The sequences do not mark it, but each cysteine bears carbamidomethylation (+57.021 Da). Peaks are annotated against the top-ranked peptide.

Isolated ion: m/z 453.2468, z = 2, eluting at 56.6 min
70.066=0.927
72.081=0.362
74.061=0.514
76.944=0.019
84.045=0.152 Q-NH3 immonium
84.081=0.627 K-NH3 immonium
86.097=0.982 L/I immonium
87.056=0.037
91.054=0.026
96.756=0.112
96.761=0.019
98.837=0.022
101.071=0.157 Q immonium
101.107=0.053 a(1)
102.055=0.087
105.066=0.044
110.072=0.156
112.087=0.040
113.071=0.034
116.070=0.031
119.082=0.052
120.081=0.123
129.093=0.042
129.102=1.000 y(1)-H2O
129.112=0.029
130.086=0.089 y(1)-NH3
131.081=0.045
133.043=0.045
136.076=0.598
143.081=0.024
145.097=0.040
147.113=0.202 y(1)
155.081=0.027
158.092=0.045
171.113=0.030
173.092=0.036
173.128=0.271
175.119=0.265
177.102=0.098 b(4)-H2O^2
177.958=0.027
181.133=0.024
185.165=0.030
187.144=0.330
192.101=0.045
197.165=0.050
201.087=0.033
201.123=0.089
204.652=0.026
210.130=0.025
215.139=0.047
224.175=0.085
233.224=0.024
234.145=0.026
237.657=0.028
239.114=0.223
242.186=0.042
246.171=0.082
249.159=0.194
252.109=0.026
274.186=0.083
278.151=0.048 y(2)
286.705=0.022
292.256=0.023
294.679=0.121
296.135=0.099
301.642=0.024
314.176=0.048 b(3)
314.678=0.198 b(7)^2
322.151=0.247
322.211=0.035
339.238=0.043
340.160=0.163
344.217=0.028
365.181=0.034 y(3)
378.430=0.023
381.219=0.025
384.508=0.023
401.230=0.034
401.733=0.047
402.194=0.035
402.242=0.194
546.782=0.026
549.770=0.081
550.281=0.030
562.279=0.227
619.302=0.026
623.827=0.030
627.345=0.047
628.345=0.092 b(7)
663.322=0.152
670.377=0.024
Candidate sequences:
1. KQGGLGSMK (moderate, 80%)
Neutral mass: 904.479 Da

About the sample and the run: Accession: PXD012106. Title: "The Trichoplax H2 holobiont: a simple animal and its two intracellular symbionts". Sampled organism(s): Trichoplax sp. H2. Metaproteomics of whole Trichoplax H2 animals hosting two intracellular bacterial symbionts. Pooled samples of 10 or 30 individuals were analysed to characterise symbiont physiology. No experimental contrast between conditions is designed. Sample details: material: whole animals. Enzymatic digestion was performed using trypsin. MS2 spectra: HCD, acquired on Q Exactive.